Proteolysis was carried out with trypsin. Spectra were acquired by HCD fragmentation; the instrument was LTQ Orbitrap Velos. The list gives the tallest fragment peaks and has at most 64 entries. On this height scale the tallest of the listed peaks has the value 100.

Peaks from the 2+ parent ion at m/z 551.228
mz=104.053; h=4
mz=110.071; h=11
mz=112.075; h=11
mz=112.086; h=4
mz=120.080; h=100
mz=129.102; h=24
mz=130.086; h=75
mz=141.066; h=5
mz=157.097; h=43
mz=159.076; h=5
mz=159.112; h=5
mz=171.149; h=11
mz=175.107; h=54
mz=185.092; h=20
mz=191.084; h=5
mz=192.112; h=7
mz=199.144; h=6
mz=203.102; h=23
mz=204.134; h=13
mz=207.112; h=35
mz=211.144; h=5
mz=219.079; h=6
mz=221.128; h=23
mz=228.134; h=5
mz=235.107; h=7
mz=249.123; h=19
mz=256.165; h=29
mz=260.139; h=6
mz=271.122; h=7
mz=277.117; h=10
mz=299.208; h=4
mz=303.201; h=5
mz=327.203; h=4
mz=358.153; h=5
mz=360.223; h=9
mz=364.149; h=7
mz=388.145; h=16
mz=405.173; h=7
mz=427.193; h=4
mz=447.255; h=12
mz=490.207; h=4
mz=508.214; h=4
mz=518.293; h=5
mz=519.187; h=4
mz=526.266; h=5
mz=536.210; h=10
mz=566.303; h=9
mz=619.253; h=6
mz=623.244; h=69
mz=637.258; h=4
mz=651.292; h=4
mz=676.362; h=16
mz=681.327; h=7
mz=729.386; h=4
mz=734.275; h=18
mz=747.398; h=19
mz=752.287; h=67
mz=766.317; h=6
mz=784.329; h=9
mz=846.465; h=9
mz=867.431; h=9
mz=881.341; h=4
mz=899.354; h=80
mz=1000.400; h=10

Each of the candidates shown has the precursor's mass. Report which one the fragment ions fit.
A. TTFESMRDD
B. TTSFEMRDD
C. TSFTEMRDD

A, i.e. TTFESMRDD.

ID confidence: 99%
Peak assignments: imm. M = 104.053 | imm. R-NH3 = 112.086 | imm. F = 120.080 | a(2) = 175.107 | b(2)-H2O = 185.092 | internal SM-CO = 191.084 | b(2) = 203.102 | internal SM = 219.079 | internal TF-CO = 221.128 | internal TF = 249.123 | internal FE = 277.117 | internal FES = 364.149 | y(3)-NH3 = 388.145 | y(3) = 405.173 | b(7)++ = 427.193 | internal SMRD = 490.207 | y(4)-NH3 = 519.187 | y(4) = 536.210 | y(5) = 623.244 | y(6)-H2O = 734.275 | y(6) = 752.287 | y(7)-H2O = 881.341 | y(7) = 899.354 | y(8) = 1000.400